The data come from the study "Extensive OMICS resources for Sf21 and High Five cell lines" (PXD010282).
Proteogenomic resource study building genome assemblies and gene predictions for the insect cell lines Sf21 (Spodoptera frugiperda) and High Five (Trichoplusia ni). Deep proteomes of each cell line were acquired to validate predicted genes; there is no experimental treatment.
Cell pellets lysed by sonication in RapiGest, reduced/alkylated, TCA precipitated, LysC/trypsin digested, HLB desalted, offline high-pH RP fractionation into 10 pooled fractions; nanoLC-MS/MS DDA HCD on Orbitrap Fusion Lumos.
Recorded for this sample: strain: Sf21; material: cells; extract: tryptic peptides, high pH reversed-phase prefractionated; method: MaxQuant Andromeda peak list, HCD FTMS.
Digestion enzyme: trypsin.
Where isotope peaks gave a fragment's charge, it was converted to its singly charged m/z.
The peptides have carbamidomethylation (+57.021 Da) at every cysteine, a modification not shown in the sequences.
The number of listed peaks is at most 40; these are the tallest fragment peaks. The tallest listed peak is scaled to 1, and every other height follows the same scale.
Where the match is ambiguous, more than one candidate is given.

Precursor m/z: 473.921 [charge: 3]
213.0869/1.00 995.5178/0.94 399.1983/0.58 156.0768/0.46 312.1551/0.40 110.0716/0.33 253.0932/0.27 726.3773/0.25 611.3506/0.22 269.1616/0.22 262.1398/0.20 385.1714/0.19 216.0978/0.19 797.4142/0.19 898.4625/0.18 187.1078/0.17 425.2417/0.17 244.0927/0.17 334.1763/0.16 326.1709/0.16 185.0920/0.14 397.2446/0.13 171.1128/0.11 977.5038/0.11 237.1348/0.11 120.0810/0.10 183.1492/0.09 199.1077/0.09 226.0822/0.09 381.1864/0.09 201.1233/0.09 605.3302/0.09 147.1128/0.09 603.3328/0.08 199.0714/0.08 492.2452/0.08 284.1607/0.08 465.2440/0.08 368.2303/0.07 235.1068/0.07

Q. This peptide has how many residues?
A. The peptide has 13 residues.

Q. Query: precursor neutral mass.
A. 1418.741 Da, which is the difference m/z − 1.00728 multiplied by 3.

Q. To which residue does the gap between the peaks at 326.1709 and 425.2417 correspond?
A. Gap 99.0708: valine (V), residue mass 99.0684.

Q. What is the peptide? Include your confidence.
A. LPDVPTADLVHDK, probability 99%

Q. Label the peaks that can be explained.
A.
| m/z | ion |
|---|---|
| 147.11 | y1 |
| 262.14 | y2 |
| 399.20 | y3 |
| 611.35 | y5 |
| 726.38 | y6 |
| 797.41 | y7 |
| 898.46 | y8 |
| 995.52 | y9 |
| 326.17 | b3 |
| 425.24 | b4 |
| 381.19 | y3-H2O |
| 977.50 | y9-H2O |
| 605.33 | b6-H2O |
| 183.15 | a2 |
| 397.24 | a4 |
| 171.11 | internal PT-CO |
| 185.09 | internal PD-CO |
| 199.11 | internal PT |
| 213.09 | internal PD |
| 237.13 | internal VH |
| 253.09 | internal HD |
| 312.16 | internal PDV |
| 385.17 | internal PTAD |
| 465.24 | internal DLVH |
| 110.07 | imm(H) |

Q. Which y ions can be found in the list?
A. y1, y2, y3, y5, y6, y7, y8 and y9.

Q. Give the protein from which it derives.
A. Charged multivesicular body protein 4 (Snf7, A0A1V0JHU9, Spodoptera frugiperda), residues 187 to 199 (not unique: other genes encoding it, 1).